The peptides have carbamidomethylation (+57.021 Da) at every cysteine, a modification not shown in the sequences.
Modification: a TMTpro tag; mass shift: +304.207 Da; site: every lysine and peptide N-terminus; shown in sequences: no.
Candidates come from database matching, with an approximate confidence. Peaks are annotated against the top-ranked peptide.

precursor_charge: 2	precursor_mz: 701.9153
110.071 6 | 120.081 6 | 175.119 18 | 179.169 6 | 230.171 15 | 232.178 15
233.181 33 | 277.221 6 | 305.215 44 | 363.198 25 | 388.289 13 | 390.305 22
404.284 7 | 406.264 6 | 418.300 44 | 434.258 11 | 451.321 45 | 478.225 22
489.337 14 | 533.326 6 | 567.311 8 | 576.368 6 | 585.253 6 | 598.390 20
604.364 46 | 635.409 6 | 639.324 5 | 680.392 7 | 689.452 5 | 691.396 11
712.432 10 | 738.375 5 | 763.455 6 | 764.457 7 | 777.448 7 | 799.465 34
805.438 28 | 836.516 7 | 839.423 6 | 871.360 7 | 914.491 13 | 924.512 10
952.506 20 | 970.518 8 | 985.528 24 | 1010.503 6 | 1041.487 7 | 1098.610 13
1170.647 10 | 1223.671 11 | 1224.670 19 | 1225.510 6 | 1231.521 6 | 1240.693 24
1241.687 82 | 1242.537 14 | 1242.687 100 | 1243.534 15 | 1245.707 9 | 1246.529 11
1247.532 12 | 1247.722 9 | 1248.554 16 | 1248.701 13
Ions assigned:
| m/z | ion |
|---|---|
| 604.364 | b3 |
| 451.321 | y1 |
| 305.215 | tag ion |
| 418.300 | b1 |
| 799.465 | y4 |
| 805.438 | b5 |
| 985.528 | y6 |
| 390.305 | a1 |
| 952.506 | b6 |
| 598.390 | y2 |
| 489.337 | b2 |
| 914.491 | y5 |
| 691.396 | b4 |
| 712.432 | y3 |
| 924.512 | a6 |
| 777.448 | a5 |
| 120.081 | imm(F) |
| 576.368 | a3 |
Best hit: LADSNFK 99%
Molecular formula: C51[13C]14H105N11[15N]4O18 | Precursor error: +3.4 ppm | Matched intensity: 38% | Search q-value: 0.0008 | Source protein: Prominin-1 (PROM1, O43490) | Residues: 193-199 | Order not fixed by the main ion series: none

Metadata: The analysed material came from Homo sapiens. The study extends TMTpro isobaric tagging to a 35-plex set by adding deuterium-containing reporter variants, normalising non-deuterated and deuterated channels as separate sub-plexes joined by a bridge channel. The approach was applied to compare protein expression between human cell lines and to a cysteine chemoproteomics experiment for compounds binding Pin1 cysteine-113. Sample conditions: material: cells. The enzyme used for digestion was trypsin. Fragmentation was carried out by HCD.